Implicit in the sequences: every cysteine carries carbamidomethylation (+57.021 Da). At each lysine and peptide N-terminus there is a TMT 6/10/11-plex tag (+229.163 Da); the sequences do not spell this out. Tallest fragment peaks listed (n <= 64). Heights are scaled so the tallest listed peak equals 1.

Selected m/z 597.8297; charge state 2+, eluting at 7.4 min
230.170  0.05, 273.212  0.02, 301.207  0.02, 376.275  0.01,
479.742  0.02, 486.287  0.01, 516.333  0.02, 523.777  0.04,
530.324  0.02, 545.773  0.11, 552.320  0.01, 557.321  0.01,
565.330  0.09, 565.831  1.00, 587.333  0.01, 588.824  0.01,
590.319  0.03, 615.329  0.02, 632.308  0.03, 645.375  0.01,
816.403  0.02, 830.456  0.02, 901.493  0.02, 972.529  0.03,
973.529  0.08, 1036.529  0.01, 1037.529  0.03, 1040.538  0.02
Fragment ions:
  376.275 y1
  301.207 b1
  486.287 b3
  615.329 b4
  516.333 y3-CH4SO
  645.375 y4-CH4SO
  830.456 y6-CH4SO
  273.212 a1
  587.333 a4
  565.831 parent-CH4SO++
  588.824 parent-H2O++
  230.170 tag ion
Likeliest peptide: AGQEGM[+15.9949]K (confidence 90%)
Modifications: oxidation on M6; Chemical formula: C44[13C]8H89N11[15N]2O16S; Theoretical neutral mass: 1193.6480 Da; Matched intensity: 69%; Bonds covered: 4 of 6; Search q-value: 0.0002; Protein: Dihydrolipoamide dehydrogenase (CTHT_0048590, G0SB20); Species: Chaetomium thermophilum; Neutral mass: 1193.645 Da; Order not shown by the fragments: G2-Q3, G5-M6

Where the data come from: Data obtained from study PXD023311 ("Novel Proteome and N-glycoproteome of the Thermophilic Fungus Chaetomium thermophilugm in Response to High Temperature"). The sample is from Thermochaetoides thermophila. The digestion used trypsin. The instrument in this experiment was Q Exactive Plus; ions were fragmented by HCD.